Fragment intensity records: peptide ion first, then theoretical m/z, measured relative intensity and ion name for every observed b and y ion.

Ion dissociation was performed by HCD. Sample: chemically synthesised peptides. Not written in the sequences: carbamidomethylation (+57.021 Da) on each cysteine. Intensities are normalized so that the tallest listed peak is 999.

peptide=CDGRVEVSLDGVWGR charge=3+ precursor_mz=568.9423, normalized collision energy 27
175.119 181 y1
232.140 68 y2
259.148 160 y4^2+
359.153 186 b6^2+
408.687 193 b7^2+
418.220 579 y3
452.203 195 b8^2+
517.288 71 y4
566.259 168 b10^2+
574.310 733 y5
594.769 191 b11^2+
689.337 999 y6
715.381 194 y13^2+
717.298 355 b6
802.421 212 y7
816.367 368 b7
889.453 314 y8
903.399 372 b8
1016.483 75 b9
1188.531 63 b11

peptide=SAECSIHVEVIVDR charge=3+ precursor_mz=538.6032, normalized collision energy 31
159.076 372 b2
175.119 172 y1
251.653 17 y4^2+
288.119 67 b3
290.146 47 y2
389.214 157 y3
393.166 14 b7^2+
483.772 405 y8^2+
502.298 192 y4
540.314 86 y9^2+
583.830 256 y10^2+
601.367 160 y5
663.845 778 y11^2+
720.345 35 b13^2+
728.367 999 y12^2+
730.409 388 y6
763.885 159 y13^2+
829.478 330 y7
966.537 307 y8
1013.436 28 b9
1079.621 37 y9
1166.653 50 y10

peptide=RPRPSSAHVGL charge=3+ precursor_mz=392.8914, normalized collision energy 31
132.102 73 y1
189.123 89 y2
205.635 22 b3^2+
254.161 15 b2
341.193 34 b6^2+
376.712 353 b7^2+
445.241 999 b8^2+
494.775 30 b9^2+
523.286 34 b10^2+
752.416 83 b7

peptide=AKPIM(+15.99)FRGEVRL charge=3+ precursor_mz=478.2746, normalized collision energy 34
132.102 11 y1
200.139 120 b2
288.203 8 y2
297.192 3 b3
365.222 5 y6^2+
387.271 171 y3
430.744 23 b7^2+
438.756 30 y7^2+
459.255 16 b8^2+
512.274 98 y8^2+
516.314 5 y4
557.312 19 b5
568.816 110 y9^2+
573.336 33 y5
617.342 999 y10^2+
681.390 5 y11^2+
860.481 9 b7

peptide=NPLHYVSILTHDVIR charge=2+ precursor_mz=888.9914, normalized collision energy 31
175.119 266 y1
212.103 233 b2
325.187 392 b3
387.271 180 y3
462.246 360 b4
625.309 164 b5
726.902 533 y12^2+
740.405 208 y6
811.410 161 b7
853.489 397 y7
1053.605 674 y9
1152.674 856 y10
1315.737 999 y11
1452.796 664 y12
1602.864 170 b14